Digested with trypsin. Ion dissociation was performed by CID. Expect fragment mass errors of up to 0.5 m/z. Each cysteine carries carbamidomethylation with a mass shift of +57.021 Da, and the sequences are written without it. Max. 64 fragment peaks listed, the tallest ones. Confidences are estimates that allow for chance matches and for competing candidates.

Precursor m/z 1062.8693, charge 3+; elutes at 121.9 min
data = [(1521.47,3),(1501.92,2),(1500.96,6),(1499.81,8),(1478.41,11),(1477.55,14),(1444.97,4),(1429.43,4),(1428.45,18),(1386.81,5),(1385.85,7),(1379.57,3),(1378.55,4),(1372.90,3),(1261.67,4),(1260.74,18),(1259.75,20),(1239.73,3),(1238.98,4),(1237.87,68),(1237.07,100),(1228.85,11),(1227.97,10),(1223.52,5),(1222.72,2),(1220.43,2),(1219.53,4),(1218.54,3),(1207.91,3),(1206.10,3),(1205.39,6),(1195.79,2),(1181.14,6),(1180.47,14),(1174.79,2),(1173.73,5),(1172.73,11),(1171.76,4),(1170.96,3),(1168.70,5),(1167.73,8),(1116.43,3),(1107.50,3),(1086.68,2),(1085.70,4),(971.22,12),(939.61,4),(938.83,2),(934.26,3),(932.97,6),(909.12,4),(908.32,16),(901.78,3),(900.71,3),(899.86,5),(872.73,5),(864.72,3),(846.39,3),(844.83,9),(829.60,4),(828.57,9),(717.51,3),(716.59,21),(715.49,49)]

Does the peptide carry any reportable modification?
Yes, modified as follows: oxidation on M13 and oxidation on M16.

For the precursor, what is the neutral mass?
In daltons, 3185.586, from (m/z − 1.00728) × 3.

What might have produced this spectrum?
#1 TFAQDVALHIAAM(ox)NPM(ox)AISSEQIPADVVSK (confidence 99%)

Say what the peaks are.
y_7+ at 715.49; y_7+ iso1 at 716.59; y_8+ at 828.57; y_8+ iso1 at 829.60; y_16++ at 844.83; y_9-NH3+ at 939.61; y_10+ at 1085.70; y_10+ iso1 at 1086.68; b_11+ at 1167.73; b_11+ iso1 at 1168.70; y_11+ at 1172.73; y_11+ iso1 at 1173.73; b_22++ at 1180.47; y_23++ or b_23-H2O++ at 1227.97; b_23++ at 1237.07; y_12+ at 1259.75; y_12+ iso1 at 1260.74; y_13+ at 1372.90; b_13+ at 1385.85; b_13+ iso1 at 1386.81; b_28++ at 1477.55; b_14+ at 1499.81; b_14+ iso1 at 1500.96

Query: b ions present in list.
b11, b13, b14, b22, b23 and b28.